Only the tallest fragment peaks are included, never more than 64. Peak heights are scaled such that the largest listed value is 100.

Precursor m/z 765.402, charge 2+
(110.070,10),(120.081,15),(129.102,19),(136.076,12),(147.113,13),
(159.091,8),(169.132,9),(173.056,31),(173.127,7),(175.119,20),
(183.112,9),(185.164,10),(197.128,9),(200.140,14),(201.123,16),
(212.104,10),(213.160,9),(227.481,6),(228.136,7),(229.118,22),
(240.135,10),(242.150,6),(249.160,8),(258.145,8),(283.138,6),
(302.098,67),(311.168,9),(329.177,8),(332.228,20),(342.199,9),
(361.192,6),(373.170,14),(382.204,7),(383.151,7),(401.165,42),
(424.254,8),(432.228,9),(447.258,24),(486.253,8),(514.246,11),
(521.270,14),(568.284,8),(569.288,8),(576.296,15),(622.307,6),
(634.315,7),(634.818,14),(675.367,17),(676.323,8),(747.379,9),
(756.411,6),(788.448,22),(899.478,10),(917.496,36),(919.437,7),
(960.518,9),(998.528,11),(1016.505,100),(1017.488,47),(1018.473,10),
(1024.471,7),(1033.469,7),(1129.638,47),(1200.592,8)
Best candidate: GDEVIVELVEN[Deamidated]GKK (99%)
Chemical formula: C66H112N16O25
Bonds covered: 11 of 13
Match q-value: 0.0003
From protein: Myosin-11 (MYH11, A0A3Q1LWN6)
Position in protein: 55-68
Order taken from the database: G1-D2, G12-K13
Fragment annotation:
  302.10 b3
  1129.64 y10
  401.17 b4
  917.50 y8
  173.06 b2
  447.26 y4
  788.45 y7
  332.23 y3
  129.10 y1-H2O
  675.37 y6
  576.30 y5
  373.17 a4
  147.11 y1
  514.25 b5
  899.48 y8-H2O
  342.20 int(EVI)
  486.25 a5
  383.15 b4-H2O

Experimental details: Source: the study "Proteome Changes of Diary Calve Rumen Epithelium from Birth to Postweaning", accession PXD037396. The origin of the sample is Bos taurus. Experimental condition: strain: Holstein; material: rumen epithelium. Protease used: trypsin. Fragmentation by HCD; spectra measured on Q Exactive HF.